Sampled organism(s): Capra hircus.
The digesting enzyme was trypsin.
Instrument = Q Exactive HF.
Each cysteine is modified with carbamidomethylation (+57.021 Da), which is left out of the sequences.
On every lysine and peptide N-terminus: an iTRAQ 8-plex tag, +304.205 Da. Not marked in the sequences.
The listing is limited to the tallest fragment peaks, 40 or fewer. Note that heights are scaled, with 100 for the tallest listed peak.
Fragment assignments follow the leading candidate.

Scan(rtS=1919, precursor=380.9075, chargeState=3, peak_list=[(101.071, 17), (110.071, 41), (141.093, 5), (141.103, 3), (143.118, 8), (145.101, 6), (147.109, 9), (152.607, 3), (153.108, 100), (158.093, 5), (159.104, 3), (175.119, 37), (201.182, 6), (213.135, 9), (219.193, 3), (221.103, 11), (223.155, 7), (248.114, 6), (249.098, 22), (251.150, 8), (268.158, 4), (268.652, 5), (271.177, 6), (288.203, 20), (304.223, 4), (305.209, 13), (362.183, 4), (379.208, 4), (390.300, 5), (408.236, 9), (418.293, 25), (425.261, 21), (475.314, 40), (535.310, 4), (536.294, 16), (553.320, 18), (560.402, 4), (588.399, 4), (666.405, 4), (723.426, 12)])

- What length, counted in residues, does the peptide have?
  A total of 7 residues.

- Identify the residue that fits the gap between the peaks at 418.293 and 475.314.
  The match is glycine (G): gap 57.021, residue mass 57.021.

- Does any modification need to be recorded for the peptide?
  No, none to report.

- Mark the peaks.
  110.071 is H immonium, 475.314 is b(2), 175.119 is y(1), 418.293 is b(1), 425.261 is y(3), 288.203 is y(2), 553.320 is y(4), 101.071 is Q immonium, 536.294 is y(4)-NH3, 723.426 is y(6), 213.135 is y(3)^2+, 408.236 is y(3)-NH3, 251.150 is int(HL), 223.155 is int(HL-CO), 271.177 is y(2)-NH3, 390.300 is a(1), 158.093 is y(1)-NH3, 268.652 is y(4)-NH3^2+, 379.208 is int(LQH), 560.402 is a(3), 588.399 is b(3), 666.405 is y(5), 535.310 is y(4)-H2O

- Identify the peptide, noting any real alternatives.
  LGLQHLR (almost certain)